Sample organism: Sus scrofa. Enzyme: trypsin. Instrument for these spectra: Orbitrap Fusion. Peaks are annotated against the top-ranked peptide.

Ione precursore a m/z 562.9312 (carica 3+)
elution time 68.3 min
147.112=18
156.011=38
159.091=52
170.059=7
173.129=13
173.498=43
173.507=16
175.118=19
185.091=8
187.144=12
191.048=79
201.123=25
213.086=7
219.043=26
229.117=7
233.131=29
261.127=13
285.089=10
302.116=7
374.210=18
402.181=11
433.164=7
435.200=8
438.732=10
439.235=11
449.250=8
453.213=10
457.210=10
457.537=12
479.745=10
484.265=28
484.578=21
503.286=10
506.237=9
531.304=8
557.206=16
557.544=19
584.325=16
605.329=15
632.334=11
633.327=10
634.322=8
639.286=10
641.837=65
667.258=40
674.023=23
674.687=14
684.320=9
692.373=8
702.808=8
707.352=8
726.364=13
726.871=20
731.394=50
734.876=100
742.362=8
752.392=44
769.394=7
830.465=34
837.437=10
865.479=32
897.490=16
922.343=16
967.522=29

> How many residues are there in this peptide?
It has 14 residues.

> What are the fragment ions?
y1 (147.112) | y4 (503.286) | y5 (632.334) | y6 (731.394) | y7 (830.465) | y8 (967.522) | y8^2 (484.265) | y10^2 (584.325) | y11^2 (641.837) | y12^2 (734.876) | b2 (219.043) | y11-17^2 (633.327) | y12-17^2 (726.364) | a2 (191.048) | int. SI-28 (173.129) | int. SI (201.123) | int. VE (229.117) | int. WD (302.116) | int. DSIH (453.213) | W immonium (159.091) | y12-17^2 iso1 (726.871)

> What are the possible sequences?
GC(+58.01)WDSIHVVEVQEK
Est. probability: 99%
Lower-ranked matches: none

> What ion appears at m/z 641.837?
The peak at m/z 641.837 is assigned to y11^2, which represents the last 11 residues (DSIHVVEVQEK), charge 2+.